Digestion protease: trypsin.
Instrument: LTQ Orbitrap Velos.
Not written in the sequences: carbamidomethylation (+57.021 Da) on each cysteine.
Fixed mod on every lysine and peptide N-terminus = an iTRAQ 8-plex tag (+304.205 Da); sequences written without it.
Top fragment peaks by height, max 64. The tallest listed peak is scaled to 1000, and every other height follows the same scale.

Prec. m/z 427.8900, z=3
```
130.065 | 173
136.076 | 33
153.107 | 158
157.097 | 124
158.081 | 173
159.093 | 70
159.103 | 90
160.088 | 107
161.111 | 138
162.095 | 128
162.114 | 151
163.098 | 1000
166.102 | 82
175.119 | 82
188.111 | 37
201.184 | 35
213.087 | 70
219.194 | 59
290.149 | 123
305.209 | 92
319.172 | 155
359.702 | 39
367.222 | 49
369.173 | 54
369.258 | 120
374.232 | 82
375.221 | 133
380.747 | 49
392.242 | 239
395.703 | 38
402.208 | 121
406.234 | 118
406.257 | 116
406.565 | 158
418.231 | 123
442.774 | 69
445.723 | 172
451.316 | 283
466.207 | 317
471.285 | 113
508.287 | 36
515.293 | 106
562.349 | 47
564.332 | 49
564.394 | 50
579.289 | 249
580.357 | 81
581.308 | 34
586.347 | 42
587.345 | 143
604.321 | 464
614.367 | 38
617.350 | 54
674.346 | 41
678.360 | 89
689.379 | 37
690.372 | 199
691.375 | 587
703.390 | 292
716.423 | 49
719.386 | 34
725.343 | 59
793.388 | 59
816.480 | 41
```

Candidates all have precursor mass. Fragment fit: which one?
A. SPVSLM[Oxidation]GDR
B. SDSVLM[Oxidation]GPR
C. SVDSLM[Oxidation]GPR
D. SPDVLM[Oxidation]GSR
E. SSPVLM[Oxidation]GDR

SPDVLM[Oxidation]GSR, choice D. b and y ions with a match: 5 for A, 3 for B, 3 for C, 13 for D and 5 for E.

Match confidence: 0.90
Fragment assignments: 160.088 [y3++], 175.119 [y1], 290.149 [y5++], 319.172 [y3], 392.242 [b1], 402.208 [y4-CH4SO], 406.565 [precursor-CH4SO+++], 445.723 [y8++], 466.207 [y4], 471.285 [b2-H2O], 515.293 [y5-CH4SO], 579.289 [y5], 604.321 [b3], 678.360 [y6], 703.390 [b4], 793.388 [y7], 816.480 [b5]